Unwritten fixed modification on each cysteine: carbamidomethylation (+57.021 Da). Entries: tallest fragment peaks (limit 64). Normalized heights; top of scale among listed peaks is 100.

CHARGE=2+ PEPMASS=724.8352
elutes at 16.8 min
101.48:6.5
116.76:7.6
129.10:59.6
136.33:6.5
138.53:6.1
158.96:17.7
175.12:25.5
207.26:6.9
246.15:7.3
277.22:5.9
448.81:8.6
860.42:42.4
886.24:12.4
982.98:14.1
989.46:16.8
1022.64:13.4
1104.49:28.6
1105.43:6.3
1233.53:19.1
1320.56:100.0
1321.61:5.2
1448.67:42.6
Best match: KSEDEGNSENIAR - near certain, 99%
Modified residues: none; Error: +1.3 ppm; Bonds covered: 7 of 12; Neutral mass: 1447.656 Da
Fragment ions:
mz,ion
175.12,y(1)
246.15,y(2)
860.42,y(8)
989.46,y(9)
1104.49,y(10)
1233.53,y(11)
1320.56,y(12)

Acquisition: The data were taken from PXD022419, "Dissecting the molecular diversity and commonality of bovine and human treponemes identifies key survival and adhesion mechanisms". Recorded for this sample: material: cell pellet. The peptides result from digestion with trypsin. Note that the instrument was Q Exactive.